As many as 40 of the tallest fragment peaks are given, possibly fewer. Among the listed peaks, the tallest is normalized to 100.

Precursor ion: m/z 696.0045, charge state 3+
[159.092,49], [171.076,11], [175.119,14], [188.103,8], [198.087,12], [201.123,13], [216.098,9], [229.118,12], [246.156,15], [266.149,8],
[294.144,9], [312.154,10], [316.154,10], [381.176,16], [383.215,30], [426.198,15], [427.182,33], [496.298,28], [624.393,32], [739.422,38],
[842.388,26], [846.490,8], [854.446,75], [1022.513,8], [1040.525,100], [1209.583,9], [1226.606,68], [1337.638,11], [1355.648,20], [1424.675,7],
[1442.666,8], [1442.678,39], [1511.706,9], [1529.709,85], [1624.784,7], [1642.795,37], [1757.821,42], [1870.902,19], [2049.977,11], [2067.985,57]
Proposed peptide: QSLDLSSEWWDDKLHAR (low, 50%) or QSLDISSEWWDDKLHAR (low, 50%)
Mass alone cannot separate the I and L versions.
What each peak is, assuming the first: imm(W) (159.092) | y1 (175.119) | a2 (188.103) | b2-H2O (198.087) | int(SL) (201.123) | b2 (216.098) | int(LD) (229.118) | y2 (246.156) | b3-NH3 (312.154) | y3 (383.215) | b4-H2O (426.198) | b4-NH3 (427.182) | y4 (496.298) | y5 (624.393) | y6 (739.422) | b8-H2O (842.388) | y7 (854.446) | y8-H2O (1022.513) | y8 (1040.525) | y9-NH3 (1209.583) | y9 (1226.606) | y10-H2O (1337.638) | y10 (1355.648) | y11-H2O (1424.675) | y11 (1442.678) | y12-H2O (1511.706) | y12 (1529.709) | y13-H2O (1624.784) | y13 (1642.795) | y14 (1757.821) | y15 (1870.902)

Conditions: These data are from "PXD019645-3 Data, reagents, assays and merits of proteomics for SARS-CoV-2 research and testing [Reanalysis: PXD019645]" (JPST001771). Recorded for this sample: material: cells. Digestion: trypsin. Mass spectrometer: Orbitrap Fusion Lumos.